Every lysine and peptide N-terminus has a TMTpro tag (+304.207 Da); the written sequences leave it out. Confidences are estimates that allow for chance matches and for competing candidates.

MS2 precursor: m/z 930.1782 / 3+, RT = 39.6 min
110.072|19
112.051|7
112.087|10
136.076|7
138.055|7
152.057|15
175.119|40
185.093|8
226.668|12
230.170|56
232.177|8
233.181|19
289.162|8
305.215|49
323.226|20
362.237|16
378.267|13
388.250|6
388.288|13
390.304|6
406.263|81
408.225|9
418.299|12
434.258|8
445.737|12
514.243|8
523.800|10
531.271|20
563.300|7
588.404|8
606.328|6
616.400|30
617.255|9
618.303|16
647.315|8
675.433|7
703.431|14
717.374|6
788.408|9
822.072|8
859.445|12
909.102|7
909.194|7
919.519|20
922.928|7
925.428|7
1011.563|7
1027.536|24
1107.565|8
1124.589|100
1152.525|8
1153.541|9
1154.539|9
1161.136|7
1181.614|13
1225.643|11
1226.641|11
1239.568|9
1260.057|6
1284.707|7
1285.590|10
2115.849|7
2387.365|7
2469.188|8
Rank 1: TPLSPSPM[+15.9949]KTPPAAAVSPMQR
Certainty: 99%
Modified residues: oxidation on M8; Chemical formula: C110[13C]14H208N28[15N]4O35S2; Matched intensity: 52%; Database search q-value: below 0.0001; Source protein: Cytospin-A (SPECC1L, Q69YQ0); Protein's organism: Homo sapiens; Neutral mass: 2787.513 Da; Order not shown by the fragments: P2-L3, P5-K9, P12-A13, P18-Q20
Assigned peaks:
175.119,y1 +R
531.271,y4 +PMQ
618.303,y5 +S
717.374,y6 +V
788.408,y7 +A
859.445,y8 +A
1027.536,y10 +PA
1124.589,y11 +P
1225.643,y12 +T
406.263,b1 +T
616.400,b3 +PL
703.431,b4 +S
514.243,y4-NH3
1107.565,y11-NH3
378.267,a1
588.404,a3
675.433,a4
185.093,int(SP)
408.225,int(PPAAA)
112.087,imm R-NH3
305.215,tag ion
1226.641,y12 iso1

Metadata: Species of origin: Homo sapiens. Experimental condition: strain: LNCaP; material: nuclear lysate. Proteins were proteolysed with trypsin. Mass spectrometer Orbitrap Exploris 480, fragmentation HCD.